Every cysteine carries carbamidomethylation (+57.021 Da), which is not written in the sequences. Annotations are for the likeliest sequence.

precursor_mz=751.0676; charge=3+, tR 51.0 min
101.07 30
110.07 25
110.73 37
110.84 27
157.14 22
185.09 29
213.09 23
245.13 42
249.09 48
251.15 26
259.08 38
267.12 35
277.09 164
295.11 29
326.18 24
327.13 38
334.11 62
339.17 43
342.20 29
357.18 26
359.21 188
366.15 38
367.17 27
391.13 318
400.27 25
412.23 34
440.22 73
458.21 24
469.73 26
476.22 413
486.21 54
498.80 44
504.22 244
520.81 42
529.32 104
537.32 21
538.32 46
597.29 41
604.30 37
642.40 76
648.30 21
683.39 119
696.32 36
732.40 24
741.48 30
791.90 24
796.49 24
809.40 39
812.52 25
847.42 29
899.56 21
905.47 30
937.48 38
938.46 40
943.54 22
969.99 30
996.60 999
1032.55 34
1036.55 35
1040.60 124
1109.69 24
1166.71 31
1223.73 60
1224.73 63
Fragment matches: {"y3 +KPR": 400.27, "y6 +PAD": 683.39, "y6^2": 342.20, "y7 +L": 796.49, "y8 +F": 943.54, "y9 +P": 1040.60, "y9^2": 520.81, "b2 +HL": 251.15, "b6": 696.32, "b7 +L": 809.40, "b8 +E": 938.46, "b8^2": 469.73, "b11-H2O^2": 597.29, "H immonium": 110.07}
Interpretation: HLMNEALEATTPFLPADKPR, 90%
Mods: none
Theoretical neutral mass: 2250.1467 Da
Precursor error: +15.2 ppm
Matched intensity: 13%
Bonds covered: 9 of 19
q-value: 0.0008
Protein: Queuine tRNA-ribosyltransferase (tgt, A0A1D2LQ71)
Taxon: Brochothrix thermosphacta
Neutral mass: 2250.181 Da
Likely also present: M(+15.99)EGGIPSAVIGLPSR (2+, m/z 750.41): b2 277.09, b3 334.11, y3 359.21, b4 391.13, b5 504.22, y5 529.32, y6 642.40, y8 812.52, y10 996.60, y11 1109.69, y12 1166.71, y13 1223.73

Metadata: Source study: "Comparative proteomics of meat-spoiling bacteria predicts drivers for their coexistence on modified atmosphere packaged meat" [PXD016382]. Experimental condition: material: bacterial cells; medium: meat simulation medium; time: exponential growth phase. Peptides were generated by digestion with trypsin. MS instrument: Q Exactive HF-X | fragmentation: HCD.